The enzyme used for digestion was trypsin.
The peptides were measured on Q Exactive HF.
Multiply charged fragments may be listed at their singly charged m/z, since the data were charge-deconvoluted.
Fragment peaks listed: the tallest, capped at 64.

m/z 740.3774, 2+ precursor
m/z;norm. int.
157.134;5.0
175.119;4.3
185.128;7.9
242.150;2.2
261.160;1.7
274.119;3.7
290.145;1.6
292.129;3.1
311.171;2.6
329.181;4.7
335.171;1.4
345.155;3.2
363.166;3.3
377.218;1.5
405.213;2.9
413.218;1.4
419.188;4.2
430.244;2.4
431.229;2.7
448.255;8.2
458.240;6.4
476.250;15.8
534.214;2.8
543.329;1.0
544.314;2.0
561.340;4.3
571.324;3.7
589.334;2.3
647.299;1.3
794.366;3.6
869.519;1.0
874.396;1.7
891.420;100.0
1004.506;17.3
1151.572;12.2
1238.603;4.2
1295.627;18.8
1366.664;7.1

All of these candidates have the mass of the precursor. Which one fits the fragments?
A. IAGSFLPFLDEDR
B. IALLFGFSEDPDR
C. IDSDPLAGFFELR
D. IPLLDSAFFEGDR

It's A: IAGSFLPFLDEDR. b and y ions with a match: 17 for A, 5 for B, 2 for C and 3 for D.

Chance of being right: 99%
Peak labels:
m/z 157.13: a2
m/z 175.12: y1
m/z 185.13: b2
m/z 242.15: b3
m/z 261.16: int FL
m/z 274.12: int GSF-18
m/z 290.15: y2
m/z 292.13: int GSF
m/z 311.17: b4-18
m/z 329.18: b4
m/z 363.17: int AGSF
m/z 405.21: int GSFL
m/z 419.19: y3
m/z 448.26: a5
m/z 458.24: b5-18
m/z 476.25: b5
m/z 534.21: y4
m/z 561.34: a6
m/z 571.32: b6-18
m/z 589.33: b6
m/z 647.30: y5
m/z 794.37: y6
m/z 874.40: y7-17
m/z 891.42: y7
m/z 1004.51: y8
m/z 1151.57: y9
m/z 1238.60: y10
m/z 1295.63: y11
m/z 1366.66: y12